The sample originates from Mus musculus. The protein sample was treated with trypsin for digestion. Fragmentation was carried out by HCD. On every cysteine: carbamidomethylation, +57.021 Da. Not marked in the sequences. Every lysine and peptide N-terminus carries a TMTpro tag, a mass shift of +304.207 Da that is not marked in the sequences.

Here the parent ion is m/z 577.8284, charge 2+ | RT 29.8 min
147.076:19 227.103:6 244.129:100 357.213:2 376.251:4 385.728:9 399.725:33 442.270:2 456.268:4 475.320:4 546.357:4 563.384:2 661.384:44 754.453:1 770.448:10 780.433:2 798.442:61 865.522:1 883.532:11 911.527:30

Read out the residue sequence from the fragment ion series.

Charge 2+ and m/z 577.8284 put the neutral mass of the precursor at 1153.642 Da.

y series read C-terminus first; origin at water plus a proton (19.018):
y1 147.076: +128.058 = Q
y2 244.129: +97.053 = P
y3 357.213: +113.084 = L/I
From the final y ion to the whole peptide (MH+): 797.44 = a stretch that the mass alone does not identify

In the b series, reading runs from the N-terminus and begins at a proton (1.007):
b1 376.251: +375.244 = A with the terminal +304.21
b2 475.320: +99.069 = V
b3 546.357: +71.037 = A
b4 661.384: +115.027 = D
b5 798.442: +137.058 = H
b6 911.527: +113.085 = L/I
Last b -> MH+ - H2O (whole peptide): 225.11 = possibly P + Q (order not shown)

The peptide comes out as AVADHIPQ, calculated mass 1153.642 Da. The ladders do not distinguish L from I.

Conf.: high
Annotation: {"y_1+": 147.076, "y_2-NH3+": 227.103, "y_2+": 244.129, "y_3+": 357.213, "b_1+": 376.251, "b_5++": 399.725, "b_6++": 456.268, "b_2+": 475.320, "b_3+": 546.357, "b_4+": 661.384, "a_5+": 770.448, "b_5-H2O+": 780.433, "b_5+": 798.442, "a_6+": 883.532, "b_6+": 911.527}